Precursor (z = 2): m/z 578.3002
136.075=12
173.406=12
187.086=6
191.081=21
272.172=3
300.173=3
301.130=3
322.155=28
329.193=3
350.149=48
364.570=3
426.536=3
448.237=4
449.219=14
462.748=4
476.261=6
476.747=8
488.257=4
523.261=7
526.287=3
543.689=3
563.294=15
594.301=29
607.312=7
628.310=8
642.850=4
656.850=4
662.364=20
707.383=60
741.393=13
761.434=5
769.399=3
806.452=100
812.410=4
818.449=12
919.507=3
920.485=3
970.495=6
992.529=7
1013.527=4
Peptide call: YWVLANFSR (confident, 99%)
Modified residues: none; Chemical formula: C56H78N14O13; Error: -1.2 ppm; Intensity explained: 61%; Bond coverage: 5 of 8; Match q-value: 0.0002; Source protein: Endo-beta-1,6-galactanase-like domain-containing protein (FEAC_11980, A0A0D8FXS2); Taxon: Ferrimicrobium acidiphilum; Order taken from the database: N6-R9
Assignments: 136.075 imm(Y), 322.155 a2, 350.149 b2, 449.219 b3, 488.257 y8-NH3(2+), 523.261 y4, 594.301 y5, 707.383 y6, 806.452 y7, 992.529 y8
Further peaks fit a co-eluting peptide: HYVLDLATGVVSFGPR (3+), giving 272.172 y2, 301.130 b2, 329.193 y3, 476.261 y4, 563.294 y5, 628.310 b5, 662.364 y6, 741.393 b6, 761.434 y7, 818.449 y8, 970.495 b9

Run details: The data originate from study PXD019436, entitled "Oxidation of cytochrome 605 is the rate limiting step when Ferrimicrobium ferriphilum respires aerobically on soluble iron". The sample material stems from Ferrimicrobium acidiphilum DSM 19497. The sample: strain: DSM 19497; material: cells. Digestion enzyme: trypsin. The instrument in this experiment was Orbitrap Fusion; ions were fragmented by HCD.